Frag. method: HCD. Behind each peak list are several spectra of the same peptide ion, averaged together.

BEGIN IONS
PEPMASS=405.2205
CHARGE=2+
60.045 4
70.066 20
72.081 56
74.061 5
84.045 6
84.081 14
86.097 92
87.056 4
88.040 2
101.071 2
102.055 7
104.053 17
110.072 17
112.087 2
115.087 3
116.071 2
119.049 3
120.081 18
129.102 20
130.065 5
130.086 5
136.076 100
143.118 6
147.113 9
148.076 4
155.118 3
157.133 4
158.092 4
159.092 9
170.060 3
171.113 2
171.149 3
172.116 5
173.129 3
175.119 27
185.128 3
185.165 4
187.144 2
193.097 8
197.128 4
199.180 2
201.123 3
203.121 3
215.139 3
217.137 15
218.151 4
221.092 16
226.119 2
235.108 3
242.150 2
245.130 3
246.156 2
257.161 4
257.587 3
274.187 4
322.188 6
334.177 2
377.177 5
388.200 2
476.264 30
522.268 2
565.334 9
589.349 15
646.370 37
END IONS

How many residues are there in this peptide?
7 amino acid residues.

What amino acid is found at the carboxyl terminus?
That is arginine (R).

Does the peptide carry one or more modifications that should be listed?
Modifications to report: none.

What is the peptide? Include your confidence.
YGLAMVR, probability 98%

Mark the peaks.
136.08 Imm-Y, 86.10 Imm-L/I, 72.08 Imm-V, 646.37 y6, 476.26 y4, 175.12 y1, 104.05 Imm-M, 221.09 b2, 589.35 y5, 193.10 a2, 143.12 int GL-CO, 257.16 y2-NH3, 158.09 y1-NH3, 157.13 int LA-CO, 274.19 y2, 185.13 int LA, 242.15 int GLA, 334.18 b3, 388.20 y3-NH3, 112.09 Imm-R-NH3, 171.11 int GL

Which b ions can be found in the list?
b2 and b3.